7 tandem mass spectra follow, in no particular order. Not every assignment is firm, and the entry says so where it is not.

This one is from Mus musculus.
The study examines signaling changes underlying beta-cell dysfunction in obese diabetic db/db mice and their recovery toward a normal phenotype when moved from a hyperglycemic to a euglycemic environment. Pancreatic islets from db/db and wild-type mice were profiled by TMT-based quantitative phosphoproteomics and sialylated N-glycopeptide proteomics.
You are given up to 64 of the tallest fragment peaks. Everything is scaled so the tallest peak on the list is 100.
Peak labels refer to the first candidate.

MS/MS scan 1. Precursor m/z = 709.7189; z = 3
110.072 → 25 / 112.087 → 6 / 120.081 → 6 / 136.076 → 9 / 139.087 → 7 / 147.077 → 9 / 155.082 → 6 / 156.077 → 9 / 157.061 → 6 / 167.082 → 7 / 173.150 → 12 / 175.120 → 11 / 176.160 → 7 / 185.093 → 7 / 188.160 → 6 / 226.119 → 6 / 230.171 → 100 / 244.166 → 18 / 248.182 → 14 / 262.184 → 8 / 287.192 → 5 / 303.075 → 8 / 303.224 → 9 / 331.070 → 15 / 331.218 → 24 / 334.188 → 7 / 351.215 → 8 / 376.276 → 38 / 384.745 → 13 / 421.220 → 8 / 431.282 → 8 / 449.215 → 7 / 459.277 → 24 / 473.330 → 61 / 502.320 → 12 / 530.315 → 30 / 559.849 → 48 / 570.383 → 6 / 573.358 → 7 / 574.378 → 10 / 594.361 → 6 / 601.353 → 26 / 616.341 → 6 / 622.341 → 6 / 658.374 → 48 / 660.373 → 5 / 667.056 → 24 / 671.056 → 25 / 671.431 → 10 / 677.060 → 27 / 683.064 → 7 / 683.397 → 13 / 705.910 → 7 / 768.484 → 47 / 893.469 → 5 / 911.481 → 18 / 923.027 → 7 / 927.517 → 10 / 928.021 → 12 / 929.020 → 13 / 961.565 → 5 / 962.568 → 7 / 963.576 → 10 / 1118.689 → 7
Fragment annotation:
y1+ +K(+229.16): 376.276
y2+ +P: 473.330
y3+ +T: 574.378
y4+ +P: 671.431
y5+ +P: 768.484
y5++: 384.745
y8+ +PPR: 1118.689
y8++: 559.849
b1+ +(+229.16)-T: 331.218
b2+ +Q: 459.277
b3+ +A: 530.315
b4+ +A: 601.353
b5+ +G: 658.374
y9-H3PO4++: 594.361
b8-H3PO4+: 911.481
a1+: 303.224
a2+: 431.282
a3+: 502.320
a4+: 573.358
precursor-H3PO4+++: 677.060
int. GP: 155.082
int. PS-H2O: 167.082
int. PS: 185.093
int. AGP: 226.119
int. PPR: 351.215
R-NH3 immonium: 112.087
tag ion: 230.171
Sequence: (+229.16)-TQAAGPSS(+79.97)PPRPPTPK(+229.16) (0.95)
Precursor error: +2.7 ppm; Backbone bonds with an ion: 11 of 15; Protein match: DNA repair protein XRCC1 (Xrcc1, Q60596); Species: Mus musculus; Residues whose order the peaks leave open: P6-S8, P9-R11

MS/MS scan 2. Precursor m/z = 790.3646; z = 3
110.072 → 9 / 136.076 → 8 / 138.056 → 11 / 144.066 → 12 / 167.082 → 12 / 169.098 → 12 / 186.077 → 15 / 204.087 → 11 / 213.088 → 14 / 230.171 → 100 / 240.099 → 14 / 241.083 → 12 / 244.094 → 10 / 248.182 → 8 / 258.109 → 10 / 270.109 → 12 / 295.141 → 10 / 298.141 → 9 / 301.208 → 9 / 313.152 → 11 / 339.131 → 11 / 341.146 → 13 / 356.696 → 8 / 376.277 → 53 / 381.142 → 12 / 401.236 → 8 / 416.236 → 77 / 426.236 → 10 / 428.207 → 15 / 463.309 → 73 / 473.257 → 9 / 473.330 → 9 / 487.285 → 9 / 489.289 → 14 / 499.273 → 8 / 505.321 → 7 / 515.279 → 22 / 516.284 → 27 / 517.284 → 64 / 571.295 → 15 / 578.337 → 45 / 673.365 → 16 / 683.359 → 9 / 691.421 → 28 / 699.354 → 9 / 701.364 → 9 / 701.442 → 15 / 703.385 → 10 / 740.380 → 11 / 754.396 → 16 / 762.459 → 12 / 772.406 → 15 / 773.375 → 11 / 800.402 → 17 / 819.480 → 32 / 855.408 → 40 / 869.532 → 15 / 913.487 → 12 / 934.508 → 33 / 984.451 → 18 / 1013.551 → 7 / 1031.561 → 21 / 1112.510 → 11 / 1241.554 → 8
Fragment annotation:
y1+ +K(+229.16): 376.277
y2+ +S: 463.309
y3+ +D: 578.337
y4+ +L: 691.421
y5+ +A: 762.459
y6+ +G: 819.480
b1+ +(+229.16)-A: 301.208
b2+ +D: 416.236
b3+ +T: 517.284
y6-H2O++: 401.236
y8-NH3+: 1013.551
b3-H2O+: 499.273
b5-H3PO4+: 683.359
b6-H3PO4+: 740.380
b7-H3PO4+: 855.408
b8-H3PO4+: 984.451
b9-H3PO4+: 1112.510
b10-H3PO4+: 1241.554
a3+: 489.289
int. EQ-H2O: 240.099
int. EQ: 258.109
int. EPN: 341.146
tag ion: 230.171
Sequence: (+229.16)-ADTPS(+79.97)GDEQEPNGALDSK(+229.16) (0.85)
Precursor error: -5.0 ppm; Backbone bonds with an ion: 9 of 17; Protein match: SRSF protein kinase 1 (Srpk1, O70551); Species: Mus musculus; Residues whose order the peaks leave open: P4-N12

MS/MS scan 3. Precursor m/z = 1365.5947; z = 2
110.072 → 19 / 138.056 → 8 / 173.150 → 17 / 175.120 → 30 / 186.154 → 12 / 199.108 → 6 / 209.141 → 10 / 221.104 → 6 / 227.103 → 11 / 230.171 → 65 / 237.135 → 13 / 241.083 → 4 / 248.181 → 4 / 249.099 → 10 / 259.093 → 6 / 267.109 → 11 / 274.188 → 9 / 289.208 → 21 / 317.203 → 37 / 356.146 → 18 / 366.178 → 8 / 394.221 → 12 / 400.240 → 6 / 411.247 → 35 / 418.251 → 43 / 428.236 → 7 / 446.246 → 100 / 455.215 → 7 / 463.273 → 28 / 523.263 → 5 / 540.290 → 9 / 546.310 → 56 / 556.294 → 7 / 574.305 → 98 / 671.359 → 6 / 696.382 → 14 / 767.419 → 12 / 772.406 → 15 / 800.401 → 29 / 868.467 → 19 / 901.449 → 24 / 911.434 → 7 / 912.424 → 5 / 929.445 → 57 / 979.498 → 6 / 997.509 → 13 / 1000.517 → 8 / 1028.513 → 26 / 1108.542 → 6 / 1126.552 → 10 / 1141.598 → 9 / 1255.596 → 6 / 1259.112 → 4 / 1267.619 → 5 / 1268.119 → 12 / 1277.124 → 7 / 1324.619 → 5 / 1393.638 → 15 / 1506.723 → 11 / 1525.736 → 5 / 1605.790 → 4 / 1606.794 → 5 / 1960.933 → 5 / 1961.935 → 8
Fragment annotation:
y1+ +R: 175.120
y2+ +V: 274.188
y3+ +H: 411.247
y4+ +E: 540.290
y6+ +GV: 696.382
y7+ +A: 767.419
y8+ +T: 868.467
y9+ +E: 997.509
y10+ +E: 1126.552
y11+ +E: 1255.596
b1+ +(+229.16)-S: 317.203
b2+ +E: 446.246
b3+ +Q: 574.305
b4+ +P: 671.359
b5+ +E: 800.401
b6+ +E: 929.445
b7+ +V: 1028.513
b8+ +L: 1141.598
y3-NH3+: 394.221
y4-NH3+: 523.263
y9-H2O+: 979.498
y10-H2O+: 1108.542
y12-H3PO4+: 1324.619
b2-H2O+: 428.236
b3-H2O+: 556.294
b6-H2O+: 911.434
b6-NH3+: 912.424
a1+: 289.208
a2+: 418.251
a3+: 546.310
a5+: 772.406
a6+: 901.449
a7+: 1000.517
int. PE-CO: 199.108
int. HV-CO: 209.141
int. PE: 227.103
int. HV: 237.135
int. EE-H2O: 241.083
int. EH-H2O: 249.099
int. EE: 259.093
int. EH: 267.109
int. PEE: 356.146
int. VEH: 366.178
int. PEEV: 455.215
H immonium: 110.072
tag ion: 230.171
Sequence: (+229.16)-SEQPEEVLS(+79.97)S(+79.97)EEETAGVEHVR (0.99)
Precursor error: +2.8 ppm; Backbone bonds with an ion: 18 of 20; Protein match: Receptor-type tyrosine-protein phosphatase N2 (Ptprn2, P80560); Species: Mus musculus; Residues whose order the peaks leave open: G16-V17

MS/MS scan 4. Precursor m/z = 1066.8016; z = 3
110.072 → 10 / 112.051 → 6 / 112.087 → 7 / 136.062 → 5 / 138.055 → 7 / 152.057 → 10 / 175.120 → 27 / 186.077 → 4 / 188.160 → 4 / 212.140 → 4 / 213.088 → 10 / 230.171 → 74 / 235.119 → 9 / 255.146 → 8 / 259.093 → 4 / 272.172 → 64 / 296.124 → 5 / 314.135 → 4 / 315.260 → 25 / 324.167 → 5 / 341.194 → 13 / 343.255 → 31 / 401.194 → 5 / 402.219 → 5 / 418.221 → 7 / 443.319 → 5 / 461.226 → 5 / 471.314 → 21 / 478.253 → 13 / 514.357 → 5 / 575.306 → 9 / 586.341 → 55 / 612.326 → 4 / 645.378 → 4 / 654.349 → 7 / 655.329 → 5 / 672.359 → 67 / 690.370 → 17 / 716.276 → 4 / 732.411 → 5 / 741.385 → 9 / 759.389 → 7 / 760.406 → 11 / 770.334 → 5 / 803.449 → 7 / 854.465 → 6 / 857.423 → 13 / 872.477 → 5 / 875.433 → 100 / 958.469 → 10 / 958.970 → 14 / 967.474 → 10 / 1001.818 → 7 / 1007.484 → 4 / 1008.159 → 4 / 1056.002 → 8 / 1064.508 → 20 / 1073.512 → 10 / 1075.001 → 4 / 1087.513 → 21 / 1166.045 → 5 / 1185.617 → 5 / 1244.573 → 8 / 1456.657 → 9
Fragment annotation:
y1+ +R: 175.120
y2+ +P: 272.172
y6+: 770.334
b1+ +(+229.16)-L: 343.255
b2+ +Q: 471.314
b3+ +D: 586.341
b5+ +SS: 760.406
b6+ +D: 875.433
b8+ +PD: 1087.513
y2-NH3+: 255.146
y3-H3PO4+: 341.194
y4-H3PO4+: 478.253
y5-H3PO4+: 575.306
y6-H3PO4+: 672.359
y7-H3PO4+: 759.389
y8-H3PO4+: 872.477
b6-H2O+: 857.423
b20-H3PO4++: 1166.045
a1+: 315.260
a2+: 443.319
a5+: 732.411
int. DP: 213.088
int. PH: 235.119
int. EE: 259.093
int. PDT-H2O: 296.124
int. PDT: 314.135
H immonium: 110.072
R-NH3 immonium: 112.087
tag ion: 230.171
Sequence: (+229.16)-LQDSSDPDTGS(+79.97)EEEVSSRLSPPHS(+79.97)PR (0.25) or (+229.16)-LQDSSDPDTGSEEEVS(+79.97)SRLSPPHS(+79.97)PR (0.25) or (+229.16)-LQDSSDPDTGSEEEVSS(+79.97)RLSPPHS(+79.97)PR (0.25) or (+229.16)-LQDSSDPDT(+79.97)GSEEEVSSRLSPPHS(+79.97)PR (0.15)
The doubt is over which residue is modified.
Protein match: Rho guanine nucleotide exchange factor 2 (Arhgef2, Q60875); Species: Mus musculus

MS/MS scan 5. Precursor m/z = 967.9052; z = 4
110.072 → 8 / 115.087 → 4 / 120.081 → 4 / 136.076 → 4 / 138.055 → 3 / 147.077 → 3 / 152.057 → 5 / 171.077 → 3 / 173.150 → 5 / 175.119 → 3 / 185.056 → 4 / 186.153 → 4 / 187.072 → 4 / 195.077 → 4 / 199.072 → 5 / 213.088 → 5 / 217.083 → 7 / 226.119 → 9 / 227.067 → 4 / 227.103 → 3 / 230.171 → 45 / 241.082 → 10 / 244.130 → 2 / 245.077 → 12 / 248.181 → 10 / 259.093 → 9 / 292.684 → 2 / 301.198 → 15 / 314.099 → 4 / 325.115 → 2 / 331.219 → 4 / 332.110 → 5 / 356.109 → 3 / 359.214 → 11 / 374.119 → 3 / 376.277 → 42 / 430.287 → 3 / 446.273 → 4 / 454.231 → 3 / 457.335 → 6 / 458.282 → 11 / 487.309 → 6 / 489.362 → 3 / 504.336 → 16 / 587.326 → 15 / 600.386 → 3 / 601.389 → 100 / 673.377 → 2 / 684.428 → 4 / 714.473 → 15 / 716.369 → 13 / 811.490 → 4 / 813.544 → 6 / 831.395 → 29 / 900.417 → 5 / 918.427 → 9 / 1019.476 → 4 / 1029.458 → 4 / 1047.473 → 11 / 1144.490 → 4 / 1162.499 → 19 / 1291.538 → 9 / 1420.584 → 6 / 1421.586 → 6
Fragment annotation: nothing assigned
Sequence: none found

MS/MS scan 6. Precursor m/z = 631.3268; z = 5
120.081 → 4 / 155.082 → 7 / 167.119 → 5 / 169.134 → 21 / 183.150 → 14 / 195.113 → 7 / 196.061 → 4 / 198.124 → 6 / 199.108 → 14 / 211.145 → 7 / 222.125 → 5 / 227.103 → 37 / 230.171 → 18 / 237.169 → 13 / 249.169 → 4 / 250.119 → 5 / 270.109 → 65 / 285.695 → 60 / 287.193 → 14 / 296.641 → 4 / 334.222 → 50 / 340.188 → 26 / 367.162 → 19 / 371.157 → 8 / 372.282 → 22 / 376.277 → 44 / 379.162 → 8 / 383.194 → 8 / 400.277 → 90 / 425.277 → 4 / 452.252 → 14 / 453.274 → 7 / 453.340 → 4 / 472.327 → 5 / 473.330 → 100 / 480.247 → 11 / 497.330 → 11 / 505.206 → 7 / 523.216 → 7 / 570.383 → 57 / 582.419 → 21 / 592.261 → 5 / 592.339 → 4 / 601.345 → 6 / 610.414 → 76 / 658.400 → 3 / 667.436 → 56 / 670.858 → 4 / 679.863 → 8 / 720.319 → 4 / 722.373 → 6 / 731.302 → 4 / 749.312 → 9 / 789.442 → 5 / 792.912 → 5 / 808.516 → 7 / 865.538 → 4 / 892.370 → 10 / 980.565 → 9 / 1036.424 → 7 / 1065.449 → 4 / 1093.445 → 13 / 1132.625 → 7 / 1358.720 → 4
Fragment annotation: nothing assigned
Sequence: unassigned

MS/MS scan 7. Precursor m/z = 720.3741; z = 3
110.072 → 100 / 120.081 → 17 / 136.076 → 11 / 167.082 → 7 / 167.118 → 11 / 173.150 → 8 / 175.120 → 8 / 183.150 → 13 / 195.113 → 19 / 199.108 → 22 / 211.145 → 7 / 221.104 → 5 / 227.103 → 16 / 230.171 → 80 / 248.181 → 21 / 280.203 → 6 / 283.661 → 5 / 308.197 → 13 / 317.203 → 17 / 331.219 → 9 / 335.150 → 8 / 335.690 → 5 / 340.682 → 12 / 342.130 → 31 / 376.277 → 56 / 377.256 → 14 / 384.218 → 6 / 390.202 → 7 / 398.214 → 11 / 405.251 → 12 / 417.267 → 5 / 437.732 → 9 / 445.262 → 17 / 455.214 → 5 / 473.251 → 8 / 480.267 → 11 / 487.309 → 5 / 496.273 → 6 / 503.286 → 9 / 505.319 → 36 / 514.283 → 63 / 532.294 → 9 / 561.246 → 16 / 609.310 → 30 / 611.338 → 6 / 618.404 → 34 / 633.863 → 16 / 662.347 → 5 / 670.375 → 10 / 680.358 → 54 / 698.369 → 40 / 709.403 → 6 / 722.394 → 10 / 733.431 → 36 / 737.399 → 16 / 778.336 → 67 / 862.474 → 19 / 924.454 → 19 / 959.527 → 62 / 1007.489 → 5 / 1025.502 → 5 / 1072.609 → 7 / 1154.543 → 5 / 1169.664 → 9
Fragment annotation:
y1+ +K(+229.16): 376.277
y2+ +E: 505.319
y3+ +L: 618.404
y4+ +D: 733.431
y5+ +E: 862.474
y6+ +P: 959.527
y6++: 480.267
y7+ +L: 1072.609
y8+ +P: 1169.664
y9++ +P: 633.863
b1+ +(+229.16)-S: 317.203
b2+ +Q: 445.262
y2-H2O+: 487.309
b3-H3PO4+: 514.283
b4-H3PO4+: 611.338
b5-H3PO4+: 698.369
b5-H2O+: 778.336
a2+: 417.267
int. PP-CO: 167.118
int. PL-CO: 183.150
int. PP: 195.113
int. PE-CO: 199.108
int. PL: 211.145
int. PE: 227.103
int. PPL: 308.197
int. PED: 342.130
int. PPPL: 405.251
int. LPED: 455.214
tag ion: 230.171
Sequence: (+229.16)-SQS(+79.97)PSPPPLPEDLEK(+229.16) (0.55) or (+229.16)-SQSPS(+79.97)PPPLPEDLEK(+229.16) (0.45)
The doubt is over which residue is modified.
Protein match: Apoptotic chromatin condensation inducer in the nucleus (Acin1, Q9JIX8); Species: Mus musculus